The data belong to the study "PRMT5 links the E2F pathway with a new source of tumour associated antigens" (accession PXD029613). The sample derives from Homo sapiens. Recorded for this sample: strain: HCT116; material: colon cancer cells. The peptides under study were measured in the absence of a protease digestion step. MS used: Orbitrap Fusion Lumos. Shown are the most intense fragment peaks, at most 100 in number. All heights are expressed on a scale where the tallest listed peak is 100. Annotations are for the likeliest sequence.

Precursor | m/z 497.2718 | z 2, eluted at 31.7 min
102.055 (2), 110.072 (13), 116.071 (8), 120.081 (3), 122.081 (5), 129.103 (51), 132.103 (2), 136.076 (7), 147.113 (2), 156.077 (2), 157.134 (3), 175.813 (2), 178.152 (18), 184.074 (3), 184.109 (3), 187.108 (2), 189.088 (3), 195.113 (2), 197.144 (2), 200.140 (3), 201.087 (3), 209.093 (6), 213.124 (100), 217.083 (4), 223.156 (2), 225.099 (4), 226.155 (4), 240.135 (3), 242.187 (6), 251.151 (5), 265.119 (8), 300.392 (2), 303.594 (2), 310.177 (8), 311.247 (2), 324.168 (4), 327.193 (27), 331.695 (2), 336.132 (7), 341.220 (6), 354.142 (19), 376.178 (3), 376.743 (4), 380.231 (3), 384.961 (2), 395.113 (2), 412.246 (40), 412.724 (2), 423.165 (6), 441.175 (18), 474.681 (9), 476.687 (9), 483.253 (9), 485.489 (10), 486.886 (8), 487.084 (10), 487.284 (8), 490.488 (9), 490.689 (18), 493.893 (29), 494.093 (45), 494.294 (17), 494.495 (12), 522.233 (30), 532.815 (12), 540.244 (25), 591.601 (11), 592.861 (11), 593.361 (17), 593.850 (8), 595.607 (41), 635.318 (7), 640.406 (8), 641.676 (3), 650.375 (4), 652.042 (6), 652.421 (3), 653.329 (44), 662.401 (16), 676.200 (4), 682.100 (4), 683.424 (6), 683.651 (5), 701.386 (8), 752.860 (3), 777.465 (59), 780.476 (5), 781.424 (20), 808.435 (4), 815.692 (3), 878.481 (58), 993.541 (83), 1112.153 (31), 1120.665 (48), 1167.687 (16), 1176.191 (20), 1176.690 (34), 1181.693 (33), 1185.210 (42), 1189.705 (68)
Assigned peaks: 102.055 (imm(E)) | 110.072 (imm(H)) | 116.071 (y1) | 189.088 (a2) | 195.113 (y2-H2O) | 213.124 (y2) | 217.083 (b2) | 324.168 (internal HSV) | 336.132 (b3-H2O) | 341.220 (y3) | 354.142 (b3) | 380.231 (y7-H2O^2) | 423.165 (b4-H2O) | 441.175 (b4) | 522.233 (b5-H2O) | 540.244 (b5) | 635.318 (b6-H2O) | 640.406 (y6) | 653.329 (b6) | 777.465 (y7) | 781.424 (b7) | 878.481 (b8) | 993.541 (precursor)
Proposed peptide: SEHSVIKPP (confidence 99%)
Modified residues: none
Backbone bonds with an ion: 7 of 8
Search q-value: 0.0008
Taxon: Homo sapiens
Measured neutral mass: 992.529 Da